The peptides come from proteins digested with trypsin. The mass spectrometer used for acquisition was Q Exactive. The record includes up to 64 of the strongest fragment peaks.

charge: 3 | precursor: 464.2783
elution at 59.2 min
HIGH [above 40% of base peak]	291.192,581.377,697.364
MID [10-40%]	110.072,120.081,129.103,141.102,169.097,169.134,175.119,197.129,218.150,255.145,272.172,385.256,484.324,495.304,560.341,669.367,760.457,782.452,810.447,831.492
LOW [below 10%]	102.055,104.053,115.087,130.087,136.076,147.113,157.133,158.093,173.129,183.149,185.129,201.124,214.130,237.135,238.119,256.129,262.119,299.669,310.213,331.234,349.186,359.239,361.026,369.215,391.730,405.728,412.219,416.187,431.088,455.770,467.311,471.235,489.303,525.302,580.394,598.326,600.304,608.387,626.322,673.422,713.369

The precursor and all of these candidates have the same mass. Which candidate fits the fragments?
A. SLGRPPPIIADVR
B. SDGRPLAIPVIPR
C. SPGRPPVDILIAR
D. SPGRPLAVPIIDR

B: SDGRPLAIPVIPR.

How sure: 0.99
Peak labels: 581.377 = y5 | 697.364 = b7 | 291.192 = y5^2 | 272.172 = y2 | 385.256 = y3 | 484.324 = y4 | 169.134 = int PV-28 | 782.452 = a8 | 197.129 = int PV | 669.367 = a7 | 175.119 = y1 | 255.145 = y2-17 | 810.447 = b8 | 626.322 = b6 | 349.186 = b7^2 | 157.133 = int LA-28 | 185.129 = int LA | 416.187 = b4 | 310.213 = int IPV | 158.093 = y1-17 | 405.728 = b8^2 | 214.130 = int GR